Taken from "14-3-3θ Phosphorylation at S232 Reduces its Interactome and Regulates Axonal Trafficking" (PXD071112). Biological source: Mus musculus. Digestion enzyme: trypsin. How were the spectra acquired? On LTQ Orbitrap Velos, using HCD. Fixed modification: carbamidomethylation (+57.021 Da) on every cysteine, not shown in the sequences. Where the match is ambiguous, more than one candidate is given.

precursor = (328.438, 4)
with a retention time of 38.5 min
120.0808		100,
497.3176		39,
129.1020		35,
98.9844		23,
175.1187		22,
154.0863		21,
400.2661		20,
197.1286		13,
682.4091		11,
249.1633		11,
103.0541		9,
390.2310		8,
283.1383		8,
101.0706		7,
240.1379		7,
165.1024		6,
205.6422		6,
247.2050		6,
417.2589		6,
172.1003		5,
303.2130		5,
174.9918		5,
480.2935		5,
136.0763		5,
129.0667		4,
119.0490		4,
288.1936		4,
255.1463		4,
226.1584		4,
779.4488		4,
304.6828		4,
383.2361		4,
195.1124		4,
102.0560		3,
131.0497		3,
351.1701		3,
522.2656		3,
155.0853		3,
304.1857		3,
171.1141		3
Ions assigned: 175.1187 (y1 +R); 303.2130 (y2 +K); 400.2661 (y3 +P); 497.3176 (y4 +P); 249.1633 (y4++); 779.4488 (y7 +PGQ); 390.2310 (y7++); 383.2361 (y3-NH3); 480.2935 (y4-NH3); 304.6828 (y5-NH3++); 195.1124 (int(PP)); 283.1383 (int(PGQ)); 101.0706 (immonium Q); 120.0808 (immonium F)
Top candidate: FQQKPGQPPKR (near certain)
Molecular formula: C59H95N19O15; Matched intensity: 54%; Bond coverage: 5 of 10; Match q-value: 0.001; Observed mass: 1309.723 Da; Stretches of unproven order: F1-K4, P5-Q7